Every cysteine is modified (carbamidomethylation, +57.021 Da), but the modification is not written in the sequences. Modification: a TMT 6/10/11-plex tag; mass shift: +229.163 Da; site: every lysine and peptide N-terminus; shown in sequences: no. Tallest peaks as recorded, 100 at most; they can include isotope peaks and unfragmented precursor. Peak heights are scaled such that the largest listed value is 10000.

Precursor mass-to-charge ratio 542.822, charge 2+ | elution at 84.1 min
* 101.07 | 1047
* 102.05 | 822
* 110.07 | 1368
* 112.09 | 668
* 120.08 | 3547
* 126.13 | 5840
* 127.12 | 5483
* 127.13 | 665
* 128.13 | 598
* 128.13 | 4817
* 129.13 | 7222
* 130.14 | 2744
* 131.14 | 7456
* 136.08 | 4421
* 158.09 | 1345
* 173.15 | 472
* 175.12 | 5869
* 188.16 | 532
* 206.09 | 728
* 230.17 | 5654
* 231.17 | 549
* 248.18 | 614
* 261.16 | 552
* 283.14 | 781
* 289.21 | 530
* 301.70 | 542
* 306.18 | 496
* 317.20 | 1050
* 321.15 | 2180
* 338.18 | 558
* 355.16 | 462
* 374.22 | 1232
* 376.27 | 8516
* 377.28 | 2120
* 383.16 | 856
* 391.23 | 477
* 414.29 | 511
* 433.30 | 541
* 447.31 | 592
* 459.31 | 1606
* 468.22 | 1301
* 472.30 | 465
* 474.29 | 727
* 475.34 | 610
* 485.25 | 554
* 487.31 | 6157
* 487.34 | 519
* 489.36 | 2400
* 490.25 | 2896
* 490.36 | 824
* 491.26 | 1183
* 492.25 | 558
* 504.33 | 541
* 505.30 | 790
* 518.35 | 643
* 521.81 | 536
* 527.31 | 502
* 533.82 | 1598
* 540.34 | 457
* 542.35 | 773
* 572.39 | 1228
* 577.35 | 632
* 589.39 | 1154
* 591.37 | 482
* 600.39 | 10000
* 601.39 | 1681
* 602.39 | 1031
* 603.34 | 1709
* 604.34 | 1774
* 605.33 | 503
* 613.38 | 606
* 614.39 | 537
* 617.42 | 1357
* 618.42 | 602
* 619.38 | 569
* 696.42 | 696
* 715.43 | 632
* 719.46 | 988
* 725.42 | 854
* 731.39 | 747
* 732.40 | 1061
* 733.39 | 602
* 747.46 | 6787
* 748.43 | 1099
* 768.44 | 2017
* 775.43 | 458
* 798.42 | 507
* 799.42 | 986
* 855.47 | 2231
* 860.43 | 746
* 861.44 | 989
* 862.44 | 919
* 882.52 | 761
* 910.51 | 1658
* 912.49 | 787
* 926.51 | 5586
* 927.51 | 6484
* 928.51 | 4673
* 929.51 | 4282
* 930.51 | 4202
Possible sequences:
* SGLIFYR [0.99]
Modified residues: only the fixed ones; Formula: C49[13C]4H82N11[15N]O12; Calculated monoisotopic mass: 1083.6280 Da; Intensity explained: 53%; Backbone bonds with an ion: 6 of 6
Fragment ions:
175.12	y1+
338.18	y2+
485.25	y3+
768.44	y6+
317.20	b1+
374.22	b2+
487.31	b3+
600.39	b4+
747.46	b5+
158.09	y1-NH3+
321.15	y2-NH3+
468.22	y3-NH3+
289.21	a1+
459.31	a3+
572.39	a4+
719.46	a5+
533.82	p-H2O++
112.09	imm R-NH3
120.08	imm F
136.08	imm Y
230.17	cleaved tag
126.13	tag reporter
127.12	tag reporter
127.13	tag reporter
128.13	tag reporter
128.13	tag reporter
129.13	tag reporter
130.14	tag reporter
131.14	tag reporter
231.17	cleaved tag M+1
601.39	b4+ M+1
602.39	b4+ M+2

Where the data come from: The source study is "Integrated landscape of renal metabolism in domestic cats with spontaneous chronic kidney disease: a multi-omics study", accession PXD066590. The sample material stems from Felis catus. Sample conditions: material: kidney cortex. Digested with trypsin. Instrument for these spectra: Orbitrap Fusion Lumos.